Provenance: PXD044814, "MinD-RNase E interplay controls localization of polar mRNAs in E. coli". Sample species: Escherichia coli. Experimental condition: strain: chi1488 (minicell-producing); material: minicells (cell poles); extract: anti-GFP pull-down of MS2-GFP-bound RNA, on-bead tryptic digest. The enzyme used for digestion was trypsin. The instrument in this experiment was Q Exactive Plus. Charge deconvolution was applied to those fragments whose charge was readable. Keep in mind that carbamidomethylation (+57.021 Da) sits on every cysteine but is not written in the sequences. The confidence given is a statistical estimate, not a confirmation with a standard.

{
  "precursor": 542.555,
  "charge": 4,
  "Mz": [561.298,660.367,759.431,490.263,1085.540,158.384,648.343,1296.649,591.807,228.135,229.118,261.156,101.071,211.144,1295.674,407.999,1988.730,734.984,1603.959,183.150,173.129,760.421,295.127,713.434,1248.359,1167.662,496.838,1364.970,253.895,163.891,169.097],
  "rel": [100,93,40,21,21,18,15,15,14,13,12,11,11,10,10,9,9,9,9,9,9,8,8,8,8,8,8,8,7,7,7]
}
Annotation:
101.071	a2
169.097	internal AP
183.150	internal PL-CO
211.144	internal PL
228.135	b3
229.118	internal VE
261.156	y3
490.263	y5
561.298	y6
591.807	b12++
648.343	b13++
660.367	y7
759.431	y8
1085.540	b11
1295.674	b13
ID: GAVETAEKLDAPLIVVATQGGK (prob. 90%)
Mods: none
Chemical formula: C95H163N25O32
Backbone bonds with an ion: 9 of 21
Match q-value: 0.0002
Source protein: Pyruvate kinase I (pykF, P0AD62)
Position in protein: 361-382
Observed mass: 2166.191 Da